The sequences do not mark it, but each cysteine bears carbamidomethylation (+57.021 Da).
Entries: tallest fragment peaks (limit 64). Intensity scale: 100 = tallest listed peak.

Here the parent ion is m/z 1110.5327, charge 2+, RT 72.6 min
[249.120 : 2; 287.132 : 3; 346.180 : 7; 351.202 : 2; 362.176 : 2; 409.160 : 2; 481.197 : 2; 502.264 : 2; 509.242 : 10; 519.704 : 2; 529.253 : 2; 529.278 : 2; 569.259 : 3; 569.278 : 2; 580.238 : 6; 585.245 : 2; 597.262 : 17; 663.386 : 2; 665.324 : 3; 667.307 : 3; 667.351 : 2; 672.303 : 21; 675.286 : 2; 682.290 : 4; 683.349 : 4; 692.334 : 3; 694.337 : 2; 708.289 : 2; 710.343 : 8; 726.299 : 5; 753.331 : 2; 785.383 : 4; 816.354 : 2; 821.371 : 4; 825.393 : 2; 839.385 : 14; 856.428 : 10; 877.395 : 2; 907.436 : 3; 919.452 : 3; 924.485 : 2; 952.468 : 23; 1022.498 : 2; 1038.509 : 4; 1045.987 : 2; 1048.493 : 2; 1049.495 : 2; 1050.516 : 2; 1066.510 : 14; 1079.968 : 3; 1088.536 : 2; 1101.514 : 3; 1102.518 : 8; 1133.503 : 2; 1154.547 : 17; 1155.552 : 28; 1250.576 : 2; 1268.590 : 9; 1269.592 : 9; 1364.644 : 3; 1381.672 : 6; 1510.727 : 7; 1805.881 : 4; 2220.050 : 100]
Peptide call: FYSQAIELNPSNAIYYGNR (very strong, 99%)
PTMs: none
Chemical formula: C101H146N26O31
Explained intensity: 72%
Cleavages seen: 11 of 18
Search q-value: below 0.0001
Observed mass: 2219.051 Da
Order not shown by the fragments: F1-A5, S11-N12, G17-R19
Marked peaks:
[249.120 : 2 = ?; 287.132 : 3 = internal SQA; 346.180 : 7 = y3; 351.202 : 2 = ?; 362.176 : 2 = ?; 409.160 : 2 = ?; 481.197 : 2 = ?; 502.264 : 2 = ?; 509.242 : 10 = y4; 519.704 : 2 = ?; 529.253 : 2 = y9++; 529.278 : 2 = ?; 569.259 : 3 = y10-NH3++; 569.278 : 2 = ?; 580.238 : 6 = b5-NH3; 585.245 : 2 = ?; 597.262 : 17 = b5; 663.386 : 2 = ?; 665.324 : 3 = ?; 667.307 : 3 = ?; 667.351 : 2 = ?; 672.303 : 21 = y5; 675.286 : 2 = ?; 682.290 : 4 = ?; 683.349 : 4 = ?; 692.334 : 3 = b6-H2O; 694.337 : 2 = ?; 708.289 : 2 = ?; 710.343 : 8 = b6; 726.299 : 5 = ?; 753.331 : 2 = ?; 785.383 : 4 = y6; 816.354 : 2 = ?; 821.371 : 4 = b7-H2O; 825.393 : 2 = ?; 839.385 : 14 = b7; 856.428 : 10 = y7; 877.395 : 2 = ?; 907.436 : 3 = ?; 919.452 : 3 = ?; 924.485 : 2 = ?; 952.468 : 23 = b8; 1022.498 : 2 = ?; 1038.509 : 4 = a9; 1045.987 : 2 = ?; 1048.493 : 2 = b9-H2O; 1049.495 : 2 = b9-H2O iso1; 1050.516 : 2 = ?; 1066.510 : 14 = b9; 1079.968 : 3 = ?; 1088.536 : 2 = ?; 1101.514 : 3 = parent-H2O++; 1102.518 : 8 = ?; 1133.503 : 2 = ?; 1154.547 : 17 = y10; 1155.552 : 28 = ?; 1250.576 : 2 = y11-H2O; 1268.590 : 9 = y11; 1269.592 : 9 = y11 iso1; 1364.644 : 3 = b12; 1381.672 : 6 = y12; 1510.727 : 7 = y13; 1805.881 : 4 = ?; 2220.050 : 100 = parent]

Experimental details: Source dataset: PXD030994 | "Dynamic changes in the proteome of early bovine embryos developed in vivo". Derived from Bos taurus. Proteins were subjected to digestion with trypsin. Instrument for these spectra: timsTOF Pro.